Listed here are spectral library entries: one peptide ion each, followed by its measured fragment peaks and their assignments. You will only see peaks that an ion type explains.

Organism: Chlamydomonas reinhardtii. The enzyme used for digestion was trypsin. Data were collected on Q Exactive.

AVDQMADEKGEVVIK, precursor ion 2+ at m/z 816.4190
359.266 28 y(3)
414.204 100 b(4)
545.240 19 b(5)
626.385 40 y(6)-18
772.505 26 y(7)
807.910 28 p-17^2
1016.564 69 y(9)
1087.593 23 y(10)
1146.507 24 a(11)
1174.489 9 b(11)
1461.711 34 y(13)
1467.704 16 b(14)-18
Conf.: 99%

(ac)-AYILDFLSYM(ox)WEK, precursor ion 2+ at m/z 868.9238
342.202 25 int. ILD
362.208 15 a(3)
390.205 100 b(3)
462.236 18 y(3)
463.164 8 int. M(ox)WE
463.218 14 int. DFLS
503.291 34 b(4)
618.309 13 b(5)
765.378 27 b(6)
841.362 13 y(6)-18
859.361 23 y(6)
1119.516 14 y(8)
1234.530 9 y(9)
1347.635 17 y(10)
Conf.: 99%

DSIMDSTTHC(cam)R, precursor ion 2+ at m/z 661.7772
298.136 2 b(3)-18
360.158 2 int. IMD
472.217 2 y(3)
504.203 2 y(8)^2
544.207 2 b(5)-18
560.749 3 y(9)^2
573.256 5 y(4)
595.758 2 y(10)-17^2
649.239 1 b(6)
652.773 2 p-18^2
674.312 5 y(5)
761.341 10 y(6)
876.363 21 y(7)
1007.399 16 y(8)
1207.511 1 y(10)
1322.547 100 p
Conf.: 99%